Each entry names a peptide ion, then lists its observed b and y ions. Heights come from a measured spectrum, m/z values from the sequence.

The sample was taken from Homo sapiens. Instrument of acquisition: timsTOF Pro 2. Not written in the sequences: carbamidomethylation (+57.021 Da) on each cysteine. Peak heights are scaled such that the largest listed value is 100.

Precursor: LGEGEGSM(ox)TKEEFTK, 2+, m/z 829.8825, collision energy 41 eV
300.155 (100) [b3]
357.177 (34) [b4]
395.229 (14) [y3]
486.219 (39) [b5]
524.271 (20) [y4]
653.314 (30) [y5]
781.409 (29) [y6]
882.457 (74) [y7]
1116.524 (14) [y9]
1135.494 (44) [b11]
1173.546 (43) [y10]
1302.588 (19) [y11]
1512.652 (14) [b14]
1545.674 (56) [y14]

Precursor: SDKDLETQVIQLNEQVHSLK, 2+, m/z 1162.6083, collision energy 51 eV
347.229 (82) [y3]
446.188 (45) [b4]
484.288 (32) [y4]
559.272 (46) [b5]
583.356 (34) [y5]
688.315 (100) [b6]
711.415 (47) [y6]
954.500 (11) [y8]
1016.490 (51) [b9]
1067.584 (42) [y9]
1129.573 (36) [b10]
1308.727 (22) [y11]
1407.795 (23) [y12]
1535.854 (25) [y13]

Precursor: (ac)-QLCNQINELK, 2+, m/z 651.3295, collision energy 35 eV
260.197 (45) [y2]
503.282 (28) [y4]
616.366 (50) [y5]
686.293 (51) [b5]
799.377 (32) [b6]
1042.462 (100) [b8]
1155.546 (82) [b9]

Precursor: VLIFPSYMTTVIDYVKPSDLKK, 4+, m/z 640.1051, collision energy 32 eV
326.244 (77) [b3]
803.956 (100) [y14(2+)]
820.460 (51) [b7]
914.567 (26) [y8]
994.524 (51) [y17(2+)]
1305.741 (26) [y11]

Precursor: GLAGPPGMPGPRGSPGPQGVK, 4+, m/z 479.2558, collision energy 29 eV
246.181 (100) [y2]
303.203 (42) [y3]
385.214 (32) [y8(2+)]
491.775 (39) [y10(2+)]
540.301 (39) [y11(2+)]
682.388 (43) [y7]

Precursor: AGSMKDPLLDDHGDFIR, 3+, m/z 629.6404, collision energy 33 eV
288.203 (13) [y2]
344.160 (30) [b7(2+)]
372.693 (29) [y6(2+)]
430.206 (21) [y7(2+)]
435.271 (68) [y3]
475.233 (29) [b5]
487.720 (35) [y8(2+)]
544.262 (5) [y9(2+)]
550.298 (32) [y4]
572.271 (5) [b11(2+)]
590.260 (21) [b6]
600.804 (33) [y10(2+)]
607.320 (100) [y5]
649.330 (59) [y11(2+)]
687.313 (13) [b7]
706.844 (39) [y12(2+)]
726.825 (25) [b14(2+)]
744.379 (25) [y6]
770.891 (25) [y13(2+)]
800.397 (13) [b8]
836.412 (6) [y14(2+)]
859.406 (17) [y7]
913.481 (12) [b9]
974.433 (24) [y8]
1028.508 (21) [b10]
1087.517 (6) [y9]
1143.535 (34) [b11]
1200.601 (23) [y10]
1297.654 (13) [y11]
1412.680 (5) [y12]

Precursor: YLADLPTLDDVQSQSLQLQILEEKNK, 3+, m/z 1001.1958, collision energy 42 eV
261.156 (37) [y2]
1001.563 (100) [y8]
1114.647 (14) [y9]
1213.642 (73) [y21(2+)]
1327.698 (41) [y23(2+)]
1646.791 (21) [b15]

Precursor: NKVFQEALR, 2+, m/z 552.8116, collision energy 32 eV
342.214 (66) [b3]
359.240 (32) [y3]
488.283 (13) [y4]
489.282 (21) [b4]
616.341 (31) [y5]
617.341 (22) [b5]
746.383 (18) [b6]
763.410 (100) [y6]
862.478 (48) [y7]

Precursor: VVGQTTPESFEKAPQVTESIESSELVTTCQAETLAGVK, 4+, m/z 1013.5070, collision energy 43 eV
303.203 (59) [y3]
374.240 (100) [y4]
485.272 (45) [b5]
487.324 (38) [y5]
538.774 (22) [y10(2+)]
586.320 (11) [b6]
588.372 (40) [y6]
589.298 (20) [y11(2+)]
689.356 (38) [y13(2+)]
717.414 (57) [y7]
788.451 (17) [y8]
849.938 (28) [b16(2+)]
916.510 (9) [y9]
961.972 (21) [y18(2+)]
1008.500 (50) [b19(2+)]
1076.541 (9) [y10]
1129.563 (50) [b21(2+)]
1177.588 (21) [y11]
1216.595 (23) [b23(2+)]
1278.636 (44) [y12]
1281.116 (46) [b24(2+)]
1337.658 (47) [b25(2+)]
1339.166 (9) [y25(2+)]
1374.690 (25) [b13]
1377.704 (12) [y13]
1619.831 (21) [y15]